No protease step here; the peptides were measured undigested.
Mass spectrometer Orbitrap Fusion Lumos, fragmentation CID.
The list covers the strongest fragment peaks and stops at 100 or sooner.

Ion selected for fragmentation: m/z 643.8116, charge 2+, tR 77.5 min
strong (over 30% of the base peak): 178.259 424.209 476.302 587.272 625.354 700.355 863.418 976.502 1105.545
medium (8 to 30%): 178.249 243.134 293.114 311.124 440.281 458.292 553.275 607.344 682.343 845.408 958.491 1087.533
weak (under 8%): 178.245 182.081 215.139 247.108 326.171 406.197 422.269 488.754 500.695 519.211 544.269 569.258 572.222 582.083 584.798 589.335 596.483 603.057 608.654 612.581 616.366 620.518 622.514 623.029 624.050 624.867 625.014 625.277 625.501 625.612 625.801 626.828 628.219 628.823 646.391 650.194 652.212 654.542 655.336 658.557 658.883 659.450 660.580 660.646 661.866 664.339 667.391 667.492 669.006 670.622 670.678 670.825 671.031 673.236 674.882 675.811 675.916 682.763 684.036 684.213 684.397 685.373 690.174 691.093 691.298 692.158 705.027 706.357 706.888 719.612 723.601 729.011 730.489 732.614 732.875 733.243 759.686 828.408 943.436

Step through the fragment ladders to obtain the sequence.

Precursor (2+) at m/z 643.8116: neutral mass 1285.609 Da.

y ions read from the C-terminal end; the starting point is water plus a proton (19.018):
y1 182.081: +163.063 = Y
y2 311.124: +129.043 = E
y3 424.209: +113.085 = L/I
y ion 828.408: +404.199 = unidentified residues
y ion 943.436: +115.028 = D
MH+ minus the last y ion: 343.18 = unidentified residues

b series, N-terminal end first, starting from the mass of a proton (1.007):
b ion 587.272: +586.265 = unidentified residues
b ion 700.355: +113.083 = L/I
b ion 863.418: +163.063 = Y
b ion 976.502: +113.084 = L/I
b ion 1105.545: +129.043 = E
From: last b ion; to: whole peptide (MH+ - H2O); difference: 163.06 = Y

Joining the ladders at b 587.272 and y 828.408: 128.06 = Q

So far the sequence reads (343.18 Da)DQLYLEY, with masses in place of the unread parts. Any L could be I.

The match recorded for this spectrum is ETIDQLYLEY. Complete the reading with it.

- ETI: calculated 343.174, observed 343.18
Total: 1285.608 Da calculated, 1285.609 Da from the precursor.

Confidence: 99%
Assignments: 182.081 y1 | 215.139 internal-TI | 243.134 internal-LE | 293.114 y2-H2O | 311.124 y2 | 326.171 b3-H2O | 406.197 y3-H2O | 424.209 y3 | 569.258 b5-H2O | 587.272 b5 | 682.343 b6-H2O | 700.355 b6 | 828.408 y6 | 845.408 b7-H2O | 863.418 b7 | 943.436 y7 | 958.491 b8-H2O | 976.502 b8 | 1087.533 b9-H2O | 1105.545 b9